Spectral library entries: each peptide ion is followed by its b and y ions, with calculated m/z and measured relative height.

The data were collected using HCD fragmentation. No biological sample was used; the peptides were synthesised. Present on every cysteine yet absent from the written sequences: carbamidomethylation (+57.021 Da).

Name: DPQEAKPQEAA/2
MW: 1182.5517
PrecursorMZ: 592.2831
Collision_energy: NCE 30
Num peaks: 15
161.092 57 y2
213.087 55 b2
341.146 39 b3
470.188 72 b4
512.241 68 b9++
515.246 88 y5
534.770 96 y10++
541.225 66 b5
547.759 50 b10++
643.341 54 y6
714.378 90 y7
843.421 100 y8
894.432 27 b8
971.479 36 y9
1023.474 29 b9

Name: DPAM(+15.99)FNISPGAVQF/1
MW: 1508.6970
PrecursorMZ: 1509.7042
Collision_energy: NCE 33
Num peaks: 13
213.087 3 b2
284.124 16 b3
294.145 15 y2
393.213 5 y3
431.159 40 b4
578.228 24 b5
618.325 100 y6
692.271 33 b6
705.357 26 y7
805.355 32 b7
892.387 18 b8
1117.498 3 b11
1216.567 2 b12

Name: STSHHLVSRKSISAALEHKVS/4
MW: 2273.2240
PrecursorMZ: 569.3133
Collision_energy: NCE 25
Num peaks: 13
106.050 50 y1
356.703 50 y6++
470.272 50 y4
521.618 100 b15+++
559.313 75 b16+++
599.315 75 y5
621.358 50 y17+++
667.370 25 b12++
690.712 75 b19+++
696.055 75 y19+++
712.399 25 y6
723.734 75 b20+++
781.924 75 b15++

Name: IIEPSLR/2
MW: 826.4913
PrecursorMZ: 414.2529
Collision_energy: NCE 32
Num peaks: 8
175.119 18 y1
227.175 20 b2
236.648 5 y4++
288.203 6 y2
375.235 7 y3
472.288 100 y4
601.330 65 y5
714.414 22 y6

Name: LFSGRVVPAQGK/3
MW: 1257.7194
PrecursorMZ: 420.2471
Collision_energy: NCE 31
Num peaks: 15
147.113 15 y1
204.134 39 y2
250.645 5 y5++
261.160 8 b2
332.193 8 y3
403.230 7 y4
456.275 5 y9++
499.791 91 y10++
500.283 100 y5
561.314 3 b5
573.325 67 y11++
599.351 3 y6
660.383 2 b6
698.420 2 y7
759.451 1 b7

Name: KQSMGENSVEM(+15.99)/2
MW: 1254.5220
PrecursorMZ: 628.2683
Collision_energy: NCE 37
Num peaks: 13
166.053 100 y1
257.161 7 b2
295.096 25 y2
344.193 6 b3
394.164 3 y3
431.690 4 b8++
475.233 5 b4
532.255 3 b5
661.297 13 b6
775.340 11 b7
862.372 18 b8
961.441 10 b9
1090.483 5 b10